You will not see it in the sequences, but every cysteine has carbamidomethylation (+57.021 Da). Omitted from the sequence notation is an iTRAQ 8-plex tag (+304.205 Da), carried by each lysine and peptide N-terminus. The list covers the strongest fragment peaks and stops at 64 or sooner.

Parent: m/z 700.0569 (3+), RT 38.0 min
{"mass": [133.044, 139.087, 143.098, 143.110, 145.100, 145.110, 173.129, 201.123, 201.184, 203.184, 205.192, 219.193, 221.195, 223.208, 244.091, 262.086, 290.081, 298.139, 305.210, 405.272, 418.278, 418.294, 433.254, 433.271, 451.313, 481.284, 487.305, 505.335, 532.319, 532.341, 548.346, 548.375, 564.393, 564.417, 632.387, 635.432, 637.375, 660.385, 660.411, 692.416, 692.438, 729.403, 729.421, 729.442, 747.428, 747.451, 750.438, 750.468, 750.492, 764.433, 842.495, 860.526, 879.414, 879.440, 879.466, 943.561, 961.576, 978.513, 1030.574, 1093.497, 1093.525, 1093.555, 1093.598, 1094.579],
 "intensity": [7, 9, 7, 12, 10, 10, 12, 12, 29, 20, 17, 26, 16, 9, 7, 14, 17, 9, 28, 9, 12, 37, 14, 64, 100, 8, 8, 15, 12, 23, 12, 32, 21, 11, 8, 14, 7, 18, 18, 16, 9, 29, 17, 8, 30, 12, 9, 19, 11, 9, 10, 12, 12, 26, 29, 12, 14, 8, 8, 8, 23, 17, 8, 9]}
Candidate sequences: {"ISMQDVDLSLGSPK": "99%"}
PTMs: only the fixed ones; Elemental formula: C77[13C]14H156N22[15N]2O29S; Monoisotopic mass: 2097.1601 Da; Precursor error: -5.4 ppm; Matched intensity: 24%; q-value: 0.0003; Protein match: AHNAK nucleoprotein (AHNAK, A0ABI8ARF9); Observed mass: 2097.149 Da; Order not fixed by the main ion series: M3-Q4, L8-L10, G11-S12
Assigned peaks: 418.29 b1 | 451.31 y1 | 505.34 b2 | 548.38 y2 | 692.42 y4 | 764.43 b4 | 879.47 b5 | 978.51 b6 | 1093.56 b7

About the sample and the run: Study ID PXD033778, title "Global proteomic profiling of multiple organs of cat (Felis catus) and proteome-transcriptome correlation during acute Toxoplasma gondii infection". Sample species: Felis catus. Experimental condition: time: 7 days post-infection. Proteolysis was carried out with trypsin. Instrument used: TripleTOF 5600.